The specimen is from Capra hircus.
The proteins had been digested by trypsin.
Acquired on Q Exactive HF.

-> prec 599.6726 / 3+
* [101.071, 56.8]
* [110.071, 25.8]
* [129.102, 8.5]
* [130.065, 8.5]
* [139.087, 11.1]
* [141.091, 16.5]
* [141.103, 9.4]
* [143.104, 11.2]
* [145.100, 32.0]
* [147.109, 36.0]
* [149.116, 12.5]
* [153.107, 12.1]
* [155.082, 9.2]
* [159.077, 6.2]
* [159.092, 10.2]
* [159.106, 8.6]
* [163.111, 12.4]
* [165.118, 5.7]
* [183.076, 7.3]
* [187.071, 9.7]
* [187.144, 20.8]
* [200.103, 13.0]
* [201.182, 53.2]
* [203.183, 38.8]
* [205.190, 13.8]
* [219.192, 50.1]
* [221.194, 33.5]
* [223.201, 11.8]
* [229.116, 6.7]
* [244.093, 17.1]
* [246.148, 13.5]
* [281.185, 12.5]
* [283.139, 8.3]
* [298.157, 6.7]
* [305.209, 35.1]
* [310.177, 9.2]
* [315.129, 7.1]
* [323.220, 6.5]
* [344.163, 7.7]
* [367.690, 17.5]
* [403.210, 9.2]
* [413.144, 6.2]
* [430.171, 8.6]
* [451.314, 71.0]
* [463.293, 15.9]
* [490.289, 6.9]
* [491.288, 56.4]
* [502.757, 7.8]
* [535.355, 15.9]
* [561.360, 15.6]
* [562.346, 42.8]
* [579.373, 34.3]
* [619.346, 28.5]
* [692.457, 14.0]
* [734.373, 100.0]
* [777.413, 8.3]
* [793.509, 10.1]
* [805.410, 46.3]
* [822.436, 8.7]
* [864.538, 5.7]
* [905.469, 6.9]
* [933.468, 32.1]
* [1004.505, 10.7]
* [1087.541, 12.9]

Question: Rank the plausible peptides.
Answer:
#1 (+304.21)-WQDAQATLQK(+304.21) [very strong]

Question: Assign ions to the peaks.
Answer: 734.37: b3, 451.31: y1, 101.07: immonium Q, 491.29: b1, 805.41: b4, 562.35: y2-17, 305.21: intact tag, 579.37: y2, 933.47: b5, 619.35: b2, 463.29: a1, 561.36: y2-18, 692.46: y3, 1087.54: b7-18, 1004.51: b6, 159.09: immonium W, 793.51: y4, 777.41: a4, 315.13: internal QDA, 905.47: a5, 864.54: y5